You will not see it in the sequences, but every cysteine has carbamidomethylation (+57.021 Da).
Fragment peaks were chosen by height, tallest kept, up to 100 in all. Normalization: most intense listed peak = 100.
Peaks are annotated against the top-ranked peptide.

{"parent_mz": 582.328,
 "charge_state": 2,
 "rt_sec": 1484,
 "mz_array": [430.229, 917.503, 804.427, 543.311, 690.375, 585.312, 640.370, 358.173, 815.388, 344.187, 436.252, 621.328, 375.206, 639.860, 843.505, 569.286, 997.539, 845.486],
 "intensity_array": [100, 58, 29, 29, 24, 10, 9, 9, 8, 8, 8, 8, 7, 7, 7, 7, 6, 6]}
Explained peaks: 430.23 y_4 | 543.31 y_5 | 690.38 y_6 | 804.43 y_7 | 917.50 y_8 | 621.33 b_5
Sequence: FVLNFIPEGK - near certain
Molecular formula: C57H86N12O14; Monoisotopic mass: 1162.6386 Da; Bonds covered: 5 of 9; Protein match: Uncharacterized protein (P43SY_004859, A0AAD5M7C3)

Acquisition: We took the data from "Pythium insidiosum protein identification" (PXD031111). The sample originates from Pythium sp. PV So7. The peptides result from digestion with trypsin. Instrument | Bruker Daltonics micrOTOF series.